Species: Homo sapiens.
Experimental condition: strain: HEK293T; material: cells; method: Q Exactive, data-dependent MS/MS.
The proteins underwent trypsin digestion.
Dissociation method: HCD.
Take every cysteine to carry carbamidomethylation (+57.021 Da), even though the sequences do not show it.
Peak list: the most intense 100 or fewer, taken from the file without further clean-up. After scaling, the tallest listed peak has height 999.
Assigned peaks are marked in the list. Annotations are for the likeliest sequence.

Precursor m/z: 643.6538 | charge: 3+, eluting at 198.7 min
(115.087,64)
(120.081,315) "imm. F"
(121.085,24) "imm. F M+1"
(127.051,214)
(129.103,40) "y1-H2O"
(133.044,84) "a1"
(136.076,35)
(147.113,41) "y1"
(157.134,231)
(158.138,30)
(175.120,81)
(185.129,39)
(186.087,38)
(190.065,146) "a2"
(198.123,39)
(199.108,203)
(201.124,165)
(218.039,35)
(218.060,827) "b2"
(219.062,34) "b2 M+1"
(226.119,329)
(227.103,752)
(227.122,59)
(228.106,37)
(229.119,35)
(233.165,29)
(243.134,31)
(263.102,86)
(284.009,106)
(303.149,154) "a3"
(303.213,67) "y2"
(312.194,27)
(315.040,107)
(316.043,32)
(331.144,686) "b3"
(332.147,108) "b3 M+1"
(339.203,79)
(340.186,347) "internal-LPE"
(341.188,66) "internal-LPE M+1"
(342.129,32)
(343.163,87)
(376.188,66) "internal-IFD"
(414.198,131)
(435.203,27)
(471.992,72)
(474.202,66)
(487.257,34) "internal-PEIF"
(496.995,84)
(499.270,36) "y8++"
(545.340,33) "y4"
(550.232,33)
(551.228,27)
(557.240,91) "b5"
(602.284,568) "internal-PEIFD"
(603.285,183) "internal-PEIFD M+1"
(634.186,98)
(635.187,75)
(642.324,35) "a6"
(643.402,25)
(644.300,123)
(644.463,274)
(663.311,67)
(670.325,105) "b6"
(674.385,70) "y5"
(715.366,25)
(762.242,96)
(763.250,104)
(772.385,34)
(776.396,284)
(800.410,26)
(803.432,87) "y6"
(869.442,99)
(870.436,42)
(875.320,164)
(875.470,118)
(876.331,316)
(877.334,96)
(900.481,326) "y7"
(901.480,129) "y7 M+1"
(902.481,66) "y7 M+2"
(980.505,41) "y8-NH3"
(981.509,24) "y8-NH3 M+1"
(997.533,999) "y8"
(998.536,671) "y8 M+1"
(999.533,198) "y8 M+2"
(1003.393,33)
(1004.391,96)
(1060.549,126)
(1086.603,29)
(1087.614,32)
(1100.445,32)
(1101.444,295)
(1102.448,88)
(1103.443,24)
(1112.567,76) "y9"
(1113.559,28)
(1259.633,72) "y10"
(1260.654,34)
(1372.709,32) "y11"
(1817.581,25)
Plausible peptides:
1. CGLPEIFDPPEELERK (prob. 0.99)
Mods: only the fixed ones; Chemical formula: C85H133N21O28S; Precursor error: +2.4 ppm; Share of listed intensity explained: 52%; Backbone bonds with an ion: 12 of 15; From protein: NAD-dependent protein deacylase sirtuin-6 (SIRT6, Q8N6T7); Species: Homo sapiens